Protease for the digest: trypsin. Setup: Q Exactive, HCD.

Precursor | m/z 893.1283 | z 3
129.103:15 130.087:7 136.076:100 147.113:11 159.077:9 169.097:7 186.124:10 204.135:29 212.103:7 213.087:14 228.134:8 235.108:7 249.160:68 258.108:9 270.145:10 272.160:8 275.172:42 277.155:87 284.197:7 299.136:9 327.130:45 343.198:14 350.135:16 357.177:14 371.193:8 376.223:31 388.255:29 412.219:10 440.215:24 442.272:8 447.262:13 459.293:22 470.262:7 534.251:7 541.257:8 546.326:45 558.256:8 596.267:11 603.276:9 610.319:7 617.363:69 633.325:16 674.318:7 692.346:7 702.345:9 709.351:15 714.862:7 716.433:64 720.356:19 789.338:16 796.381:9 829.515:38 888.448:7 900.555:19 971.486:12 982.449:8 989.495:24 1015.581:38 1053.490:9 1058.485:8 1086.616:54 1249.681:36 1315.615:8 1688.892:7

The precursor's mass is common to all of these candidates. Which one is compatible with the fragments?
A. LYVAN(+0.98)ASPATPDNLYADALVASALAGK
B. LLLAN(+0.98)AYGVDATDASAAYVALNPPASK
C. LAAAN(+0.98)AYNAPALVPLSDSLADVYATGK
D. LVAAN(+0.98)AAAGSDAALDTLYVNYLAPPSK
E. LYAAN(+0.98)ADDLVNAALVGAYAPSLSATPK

LYVAN(+0.98)ASPATPDNLYADALVASALAGK, candidate A. How many b and y ions match? 22 for A, 1 for B, 4 for C, 3 for D and 3 for E.

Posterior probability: 0.95
Assigned peaks:
m/z 136.08: imm(Y)
m/z 277.16: b2+
m/z 617.36: y7+
m/z 249.16: a2+
m/z 716.43: y8+
m/z 1086.62: y12+
m/z 327.13: int. PDN
m/z 546.33: y6+
m/z 275.17: y3+
m/z 829.52: y9+
m/z 1015.58: y11+
m/z 1249.68: y13+
m/z 376.22: b3+
m/z 204.14: y2+
m/z 388.26: y4+
m/z 989.50: b10+
m/z 440.22: int. PDNL
m/z 459.29: y5+
m/z 900.56: y10+
m/z 720.36: b7+
m/z 350.14: int. YAD
m/z 633.33: b6+
m/z 129.10: y1-H2O+
m/z 357.18: int. VAN(+0.98)A
m/z 343.20: int. ASAL
m/z 213.09: int. PD
m/z 447.26: b4+
m/z 971.49: b10-H2O+
m/z 596.27: int. PATPDN
m/z 147.11: y1+
m/z 270.15: int. PAT
m/z 186.12: y2-H2O+
m/z 159.08: int. AS
m/z 702.35: b7-H2O+
m/z 603.28: int. PDNLY
m/z 258.11: int. AN(+0.98)A
m/z 371.19: int. ADAL
m/z 272.16: int. SAL
m/z 1315.62: b13+
m/z 228.13: int. NL
m/z 169.10: int. PA
m/z 888.45: b9+
m/z 674.32: int. PDNLYA
m/z 1688.89: y17+
m/z 284.20: int. ALV
m/z 130.09: y1-NH3+
m/z 235.11: int. YA